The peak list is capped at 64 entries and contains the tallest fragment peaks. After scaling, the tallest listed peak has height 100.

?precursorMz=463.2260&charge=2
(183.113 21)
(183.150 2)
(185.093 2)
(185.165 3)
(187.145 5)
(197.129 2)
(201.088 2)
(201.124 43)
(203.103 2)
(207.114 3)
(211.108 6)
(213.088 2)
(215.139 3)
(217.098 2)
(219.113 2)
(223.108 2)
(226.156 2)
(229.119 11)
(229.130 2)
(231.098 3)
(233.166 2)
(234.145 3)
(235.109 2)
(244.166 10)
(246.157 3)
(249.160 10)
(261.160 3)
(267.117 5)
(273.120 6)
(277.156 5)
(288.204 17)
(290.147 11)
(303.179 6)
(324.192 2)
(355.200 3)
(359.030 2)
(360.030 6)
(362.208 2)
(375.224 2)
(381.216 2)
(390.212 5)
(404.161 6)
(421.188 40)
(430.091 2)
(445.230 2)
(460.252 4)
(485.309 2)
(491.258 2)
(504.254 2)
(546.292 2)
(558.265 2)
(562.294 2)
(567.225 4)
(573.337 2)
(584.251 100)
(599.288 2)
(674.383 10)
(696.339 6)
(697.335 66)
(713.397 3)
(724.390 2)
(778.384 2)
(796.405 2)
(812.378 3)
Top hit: EVIYMDR (99%)
Mods: none | Formula: C40H64N10O13S | Protein: Ubiquitin carboxyl-terminal hydrolase 2 (UBP2, Q01476)
Annotation: 290.15 (y2), 421.19 (y3), 584.25 (y4), 697.34 (y5), 796.41 (y6), 229.12 (b2), 273.12 (y2-NH3), 404.16 (y3-NH3), 567.23 (y4-NH3), 211.11 (b2-H2O), 324.19 (b3-H2O), 201.12 (a2), 249.16 (int. IY-CO), 277.16 (int. IY)

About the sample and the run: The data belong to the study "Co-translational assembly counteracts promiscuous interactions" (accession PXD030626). Derived from Saccharomyces cerevisiae. The sample: material: affinity pull-down eluate. Protease used: trypsin. The instrument was Orbitrap Fusion Lumos. Multiply charged fragments may be listed at their singly charged m/z, since the data were charge-deconvoluted.